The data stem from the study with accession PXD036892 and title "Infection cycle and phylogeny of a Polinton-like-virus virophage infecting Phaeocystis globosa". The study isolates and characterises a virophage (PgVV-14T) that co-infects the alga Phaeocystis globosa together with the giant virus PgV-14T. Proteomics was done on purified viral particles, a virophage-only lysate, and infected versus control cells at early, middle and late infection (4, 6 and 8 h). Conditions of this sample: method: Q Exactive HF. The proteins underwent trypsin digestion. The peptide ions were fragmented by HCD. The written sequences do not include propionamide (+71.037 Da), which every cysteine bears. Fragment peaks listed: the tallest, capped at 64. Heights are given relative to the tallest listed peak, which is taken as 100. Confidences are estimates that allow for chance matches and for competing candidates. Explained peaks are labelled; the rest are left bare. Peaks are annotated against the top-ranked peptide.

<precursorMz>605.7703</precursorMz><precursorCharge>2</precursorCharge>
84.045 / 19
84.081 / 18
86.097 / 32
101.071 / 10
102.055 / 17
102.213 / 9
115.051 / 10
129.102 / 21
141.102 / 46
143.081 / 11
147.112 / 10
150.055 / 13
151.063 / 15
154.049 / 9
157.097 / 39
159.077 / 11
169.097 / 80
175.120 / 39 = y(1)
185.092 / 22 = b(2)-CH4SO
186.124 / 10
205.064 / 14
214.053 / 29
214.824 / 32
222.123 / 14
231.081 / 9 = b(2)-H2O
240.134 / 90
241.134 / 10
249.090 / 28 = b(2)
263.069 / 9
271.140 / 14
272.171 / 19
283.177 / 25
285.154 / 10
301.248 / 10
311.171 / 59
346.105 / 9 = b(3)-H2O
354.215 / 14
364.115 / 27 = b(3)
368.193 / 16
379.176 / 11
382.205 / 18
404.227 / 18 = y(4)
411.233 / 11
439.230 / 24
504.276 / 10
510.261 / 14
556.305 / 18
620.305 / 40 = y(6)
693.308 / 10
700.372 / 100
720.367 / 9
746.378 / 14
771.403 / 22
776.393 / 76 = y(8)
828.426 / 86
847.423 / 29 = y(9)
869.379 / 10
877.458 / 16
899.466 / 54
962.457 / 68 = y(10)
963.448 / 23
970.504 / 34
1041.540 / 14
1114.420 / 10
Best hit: TM[Oxidation]DAGVTDAASR (prob. 99%)
Chemical formula: C46H79N15O21S | Error: -2.9 ppm | Share of listed intensity explained: 23% | Bonds covered: 6 of 11 | Neutral mass: 1209.526 Da | Residues the ladder does not order: T1-M2, G5-V6, T7-D8, A9-S11